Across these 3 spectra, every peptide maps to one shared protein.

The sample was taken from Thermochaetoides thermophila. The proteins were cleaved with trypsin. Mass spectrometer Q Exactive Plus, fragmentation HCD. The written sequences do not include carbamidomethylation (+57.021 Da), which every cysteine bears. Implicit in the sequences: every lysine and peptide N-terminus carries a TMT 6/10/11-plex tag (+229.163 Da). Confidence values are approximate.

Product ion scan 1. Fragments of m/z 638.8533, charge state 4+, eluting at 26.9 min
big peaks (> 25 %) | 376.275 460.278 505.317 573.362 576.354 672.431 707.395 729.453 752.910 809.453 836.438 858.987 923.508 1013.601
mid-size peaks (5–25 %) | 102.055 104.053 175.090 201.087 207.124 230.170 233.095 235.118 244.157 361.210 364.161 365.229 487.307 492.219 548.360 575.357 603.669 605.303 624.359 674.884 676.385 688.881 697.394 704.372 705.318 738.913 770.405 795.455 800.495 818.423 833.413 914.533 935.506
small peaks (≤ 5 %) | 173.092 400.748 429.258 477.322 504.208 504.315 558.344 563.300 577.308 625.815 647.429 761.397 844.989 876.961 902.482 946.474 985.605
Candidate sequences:
* MVLVGAGGVPHEQLVEMAEK	near certain
Marked peaks: 505.317: y2, 576.354: y3, 752.910: b13++, 809.453: b14++, 376.275: y1, 573.362: b3, 923.508: b16++, 707.395: y4, 1013.601: b9, 729.453: b5, 836.438: y5, 858.987: b15++, 460.278: b2, 672.431: b4, 688.881: b12++, 914.533: b8, 104.053: M immonium, 605.303: PHEQL internal, 230.170: intact tag, 492.219: PHEQ internal, 770.405: y11++, 235.118: PH internal, 818.423: y5-H2O, 487.307: y2-H2O, 704.372: PHEQLV internal, 624.359: b11++, 364.161: PHE internal, 361.210: b1, 800.495: b6, 102.055: E immonium, 935.506: y6, 244.157: y2-H2O++, 201.087: AE internal, 207.124: PH-CO internal, 761.397: y11-H2O++, 558.344: y3-H2O, 876.961: y14++, 173.092: AE-CO internal, 985.605: a9

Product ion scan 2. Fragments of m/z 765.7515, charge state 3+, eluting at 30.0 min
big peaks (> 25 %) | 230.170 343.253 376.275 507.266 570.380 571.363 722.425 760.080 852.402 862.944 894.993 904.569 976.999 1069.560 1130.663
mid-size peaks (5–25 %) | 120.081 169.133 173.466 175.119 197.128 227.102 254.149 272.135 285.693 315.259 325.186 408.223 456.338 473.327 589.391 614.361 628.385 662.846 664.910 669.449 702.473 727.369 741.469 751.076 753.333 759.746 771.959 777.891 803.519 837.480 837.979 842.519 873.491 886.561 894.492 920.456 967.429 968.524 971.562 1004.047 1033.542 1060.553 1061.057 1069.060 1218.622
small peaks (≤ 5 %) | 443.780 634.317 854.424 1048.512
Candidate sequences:
* IIDGITEKDVMDFANR	near certain
Marked peaks: 894.993: b12++, 507.266: y4, 862.944: y13++, 571.363: b3, 722.425: b9++, 230.170: intact tag, 976.999: y15++, 852.402: y7, 760.080: parent-NH3+++, 343.253: b1, 1061.057: b15++, 175.119: y1, 920.456: y14++, 759.746: parent-H2O+++, 662.846: y9++, 315.259: a1, 741.469: b5, 968.524: b13++, 456.338: b2, 777.891: y11++, 628.385: b4, 1004.047: b14++, 771.959: b10++, 967.429: y8, 837.979: b11++ M+1, 664.910: b8++, 837.480: b11++, 272.135: y2-NH3, 971.562: b7, 842.519: b6, 753.333: y6, 120.081: F immonium, 727.369: y10++, 854.424: y13-NH3++
Another precursor seems to contribute: FVIITTPEPVGATAVPPK/3 at m/z 765.79, with 376.275: y1, 473.327: y2, 570.380: y3, 589.391: b3, 669.449: y4, 702.473: b4, 803.519: b5, 904.569: b6, 1130.663: b8

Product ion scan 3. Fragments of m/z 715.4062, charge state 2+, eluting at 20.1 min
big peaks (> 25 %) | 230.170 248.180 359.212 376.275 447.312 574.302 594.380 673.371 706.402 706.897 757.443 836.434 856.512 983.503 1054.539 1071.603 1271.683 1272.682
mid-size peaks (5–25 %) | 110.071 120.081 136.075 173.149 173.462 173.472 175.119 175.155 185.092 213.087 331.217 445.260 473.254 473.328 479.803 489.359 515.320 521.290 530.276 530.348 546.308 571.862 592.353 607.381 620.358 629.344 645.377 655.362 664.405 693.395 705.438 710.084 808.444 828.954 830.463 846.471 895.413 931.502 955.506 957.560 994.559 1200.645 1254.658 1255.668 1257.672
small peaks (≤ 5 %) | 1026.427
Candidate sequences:
* ENTVYFAK	near certain
Marked peaks: 230.170: intact tag, 757.443: y4, 376.275: y1, 673.371: b4, 836.434: b5, 594.380: y3, 706.897: parent-NH3++, 574.302: b3, 447.312: y2, 359.212: b1, 1071.603: y7, 983.503: b6, 856.512: y5, 1054.539: b7, 706.402: parent-H2O++, 473.254: b2, 957.560: y6, 645.377: a4, 331.217: a1, 546.308: a3, 955.506: a6, 120.081: F immonium, 808.444: a5, 136.075: Y immonium, 655.362: b4-H2O, 445.260: a2

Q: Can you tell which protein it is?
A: mitochondrial processing peptidase (CTHT_0055060, G0SBW8, Chaetomium thermophilum).

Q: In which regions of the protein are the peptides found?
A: ENTVYFAK (158-165), MVLVGAGGVPHEQLVEMAEK (260-279), IIDGITEKDVMDFANR (466-481).

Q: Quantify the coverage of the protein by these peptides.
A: They cover 44 of 513 residues (9%).